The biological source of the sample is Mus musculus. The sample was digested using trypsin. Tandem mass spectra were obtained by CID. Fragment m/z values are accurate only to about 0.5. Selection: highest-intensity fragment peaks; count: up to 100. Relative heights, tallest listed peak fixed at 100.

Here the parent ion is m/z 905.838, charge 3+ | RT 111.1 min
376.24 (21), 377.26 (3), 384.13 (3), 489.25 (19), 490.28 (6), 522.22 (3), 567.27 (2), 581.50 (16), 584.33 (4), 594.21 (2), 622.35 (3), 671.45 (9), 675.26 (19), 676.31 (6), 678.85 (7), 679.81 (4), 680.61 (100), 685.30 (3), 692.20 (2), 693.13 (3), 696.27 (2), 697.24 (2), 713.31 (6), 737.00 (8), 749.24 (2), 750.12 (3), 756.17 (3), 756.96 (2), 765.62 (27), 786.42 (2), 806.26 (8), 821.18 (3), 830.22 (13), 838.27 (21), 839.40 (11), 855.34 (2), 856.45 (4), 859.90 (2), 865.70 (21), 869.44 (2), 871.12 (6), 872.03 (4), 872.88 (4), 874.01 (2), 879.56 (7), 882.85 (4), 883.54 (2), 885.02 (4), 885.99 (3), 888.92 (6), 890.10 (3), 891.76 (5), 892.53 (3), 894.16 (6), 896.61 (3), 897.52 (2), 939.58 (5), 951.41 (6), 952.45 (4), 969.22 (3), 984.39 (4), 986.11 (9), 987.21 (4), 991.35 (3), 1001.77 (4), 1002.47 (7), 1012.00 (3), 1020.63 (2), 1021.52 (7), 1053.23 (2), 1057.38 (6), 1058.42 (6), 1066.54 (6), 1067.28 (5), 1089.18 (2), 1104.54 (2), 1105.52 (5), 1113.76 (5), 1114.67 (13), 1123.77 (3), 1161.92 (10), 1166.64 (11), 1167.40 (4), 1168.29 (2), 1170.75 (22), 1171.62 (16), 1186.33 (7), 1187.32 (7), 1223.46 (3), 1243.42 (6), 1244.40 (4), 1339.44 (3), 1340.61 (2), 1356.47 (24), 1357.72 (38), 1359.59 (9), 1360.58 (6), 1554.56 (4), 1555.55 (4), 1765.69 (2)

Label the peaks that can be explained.
376.24: y1 +K[+229.1629]
489.25: y2 +I
675.26: y3 +W
838.27: y4 +Y
951.41: y5 +I
581.50: y7(2+) +PI
1359.59: y9 +PT
680.61: y9(2+)
765.62: y11(2+) +GL
830.22: y12(2+) +E
865.70: y13(2+) +A
1066.54: y16(2+) +EC[+57.0215]I
1166.64: y18(2+) +SL
384.13: b4
713.31: b7 +SLE
986.11: b9 +C[+57.0215]I
1057.38: b10 +A
1186.33: b11 +E
1243.42: b12 +G
1356.47: b13 +L
678.85: b13(2+)
1554.56: b15 +PT
882.85: b17(2+) +PI
1170.75: b21(2+)
377.26: y1 M+1
490.28: y2 M+1
676.31: y3 M+1
839.40: y4 M+1
952.45: y5 M+1
987.21: b9 M+1
1244.40: b12 M+1
1360.58: y9 M+1
1555.55: b15 M+1

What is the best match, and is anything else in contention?
GNVLSLEC[+57.0215]IAEGLPTPIIYWIK[+229.1629]
Match probability: 99%

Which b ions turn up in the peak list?
b4, b7, b9, b10, b11, b12, b13, b15, b17 and b21.